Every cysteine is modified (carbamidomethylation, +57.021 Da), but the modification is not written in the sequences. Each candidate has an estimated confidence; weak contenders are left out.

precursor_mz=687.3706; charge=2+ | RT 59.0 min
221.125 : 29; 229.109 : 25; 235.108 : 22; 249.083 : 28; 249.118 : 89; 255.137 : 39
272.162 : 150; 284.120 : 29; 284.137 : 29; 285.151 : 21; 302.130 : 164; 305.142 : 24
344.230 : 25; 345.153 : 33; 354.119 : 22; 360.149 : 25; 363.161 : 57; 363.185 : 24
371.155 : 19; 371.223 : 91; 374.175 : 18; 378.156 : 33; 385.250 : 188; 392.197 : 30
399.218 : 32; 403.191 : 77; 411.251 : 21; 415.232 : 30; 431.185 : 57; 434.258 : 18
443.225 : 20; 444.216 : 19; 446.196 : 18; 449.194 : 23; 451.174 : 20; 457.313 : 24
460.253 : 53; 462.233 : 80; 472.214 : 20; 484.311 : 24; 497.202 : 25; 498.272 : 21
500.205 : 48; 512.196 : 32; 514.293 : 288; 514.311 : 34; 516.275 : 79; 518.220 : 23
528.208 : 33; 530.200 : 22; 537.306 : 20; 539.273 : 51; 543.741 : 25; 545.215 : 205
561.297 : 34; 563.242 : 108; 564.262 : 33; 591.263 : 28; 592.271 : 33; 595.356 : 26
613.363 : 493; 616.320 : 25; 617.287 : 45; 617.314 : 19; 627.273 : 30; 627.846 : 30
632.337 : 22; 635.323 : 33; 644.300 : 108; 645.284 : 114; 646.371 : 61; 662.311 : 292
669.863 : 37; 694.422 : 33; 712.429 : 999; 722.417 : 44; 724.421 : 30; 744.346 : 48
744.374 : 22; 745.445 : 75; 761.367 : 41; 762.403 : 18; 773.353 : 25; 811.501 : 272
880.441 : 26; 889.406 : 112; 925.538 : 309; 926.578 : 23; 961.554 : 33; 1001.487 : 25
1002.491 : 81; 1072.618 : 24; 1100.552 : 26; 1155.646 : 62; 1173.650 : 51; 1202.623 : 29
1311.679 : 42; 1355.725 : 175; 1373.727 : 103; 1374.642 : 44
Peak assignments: 284.120 b3-H2O; 302.130 b3; 345.153 int(TFN-H2O); 363.161 int(TFN); 385.250 y3; 431.185 b4-H2O; 449.194 b4; 460.253 int(FNVV); 462.233 int(TFNV); 514.293 y4; 563.242 b5; 595.356 y5-H2O; 613.363 y5; 644.300 b6-H2O; 645.284 b6-NH3; 662.311 b6; 694.422 y6-H2O; 712.429 y6; 744.346 b7-NH3; 761.367 b7; 811.501 y7; 925.538 y8; 1072.618 y9; 1155.646 y10-H2O; 1173.650 y10; 1373.727 parent
Peptide call: AETFNVVVEIPR, very strong, 99%
Share of listed intensity explained: 58%
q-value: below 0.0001
Measured neutral mass: 1372.727 Da

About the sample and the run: Digestion of the proteins employed trypsin.